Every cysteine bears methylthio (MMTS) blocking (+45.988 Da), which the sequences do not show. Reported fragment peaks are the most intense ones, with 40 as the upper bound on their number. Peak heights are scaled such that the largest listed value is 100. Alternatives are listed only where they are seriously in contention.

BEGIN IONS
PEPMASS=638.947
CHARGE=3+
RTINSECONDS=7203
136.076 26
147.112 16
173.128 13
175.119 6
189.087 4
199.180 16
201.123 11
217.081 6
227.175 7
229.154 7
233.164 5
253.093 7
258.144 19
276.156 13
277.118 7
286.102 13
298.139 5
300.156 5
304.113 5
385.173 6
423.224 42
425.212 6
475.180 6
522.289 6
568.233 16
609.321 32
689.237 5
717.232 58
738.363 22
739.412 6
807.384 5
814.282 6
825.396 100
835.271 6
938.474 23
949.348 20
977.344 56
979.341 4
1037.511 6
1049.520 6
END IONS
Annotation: imm. Y 136.076, y1 147.112, a2 173.128, int(TD-CO) 189.087, b2 201.123, int(TD) 217.081, int(DH) 253.093, y2-H2O 258.144, y2 276.156, int(FE) 277.118, int(SES-H2O) 286.102, b3-H2O 298.139, int(SES) 304.113, y3 423.224, y4 522.289, b5 568.233, y5 609.321, a6 689.237, b6 717.232, y6 738.363, y7-H2O 807.384, b7 814.282, y7 825.396, y8 938.474, a8 949.348, b8 977.344
Call: VTDHDCPYISESVFEK - 99%
Chemical formula: C83H123N19O29S2; Bond coverage: 12 of 15; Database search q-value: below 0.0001; Protein: tRNA (guanosine(18)-2'-O)-methyltransferase (TRM3, Q07527); Neutral mass: 1913.819 Da; Residues the ladder does not order: V1-T2, D3-D5

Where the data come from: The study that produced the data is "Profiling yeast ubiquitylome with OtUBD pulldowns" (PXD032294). In terms of species, the sample is from Saccharomyces cerevisiae. The sample: material: whole cell lysate, affinity pulldown eluate; medium: YPD; time: mid-exponential phase. Digestion was done with trypsin. The spectra were recorded on Q Exactive.